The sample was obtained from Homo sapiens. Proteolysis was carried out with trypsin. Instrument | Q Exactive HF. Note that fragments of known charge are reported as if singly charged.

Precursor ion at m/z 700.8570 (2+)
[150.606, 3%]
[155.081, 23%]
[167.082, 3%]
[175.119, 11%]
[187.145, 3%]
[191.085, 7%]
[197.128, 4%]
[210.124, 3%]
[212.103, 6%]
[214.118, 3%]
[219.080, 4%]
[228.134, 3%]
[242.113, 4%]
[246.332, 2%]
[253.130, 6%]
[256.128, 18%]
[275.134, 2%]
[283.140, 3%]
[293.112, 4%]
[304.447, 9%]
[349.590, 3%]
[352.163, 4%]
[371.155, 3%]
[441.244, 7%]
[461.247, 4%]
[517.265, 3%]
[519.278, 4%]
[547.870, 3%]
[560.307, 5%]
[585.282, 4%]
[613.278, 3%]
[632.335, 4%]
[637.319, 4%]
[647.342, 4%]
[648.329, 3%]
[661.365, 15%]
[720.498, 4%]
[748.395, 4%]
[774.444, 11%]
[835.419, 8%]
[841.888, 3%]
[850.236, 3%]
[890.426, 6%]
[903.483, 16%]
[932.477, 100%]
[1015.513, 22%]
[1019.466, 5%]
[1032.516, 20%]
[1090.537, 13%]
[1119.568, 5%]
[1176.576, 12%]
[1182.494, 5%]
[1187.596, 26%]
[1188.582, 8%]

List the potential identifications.
GGVPGTPSTQSLGSR
Confidence in the match: 99%

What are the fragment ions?
155.081 -> int. PG; 175.119 -> y1; 197.128 -> int. VP; 214.118 -> b3; 256.128 -> int. PGT; 517.265 -> y10^2; 647.342 -> y6; 748.395 -> y7; 835.419 -> y8; 932.477 -> y9; 1015.513 -> y10-18; 1090.537 -> y11; 1187.596 -> y12

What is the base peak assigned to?
The identity of the m/z 932.477 peak is y9: the last 9 residues (PSTQSLGSR), charge 1+.

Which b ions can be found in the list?
b3.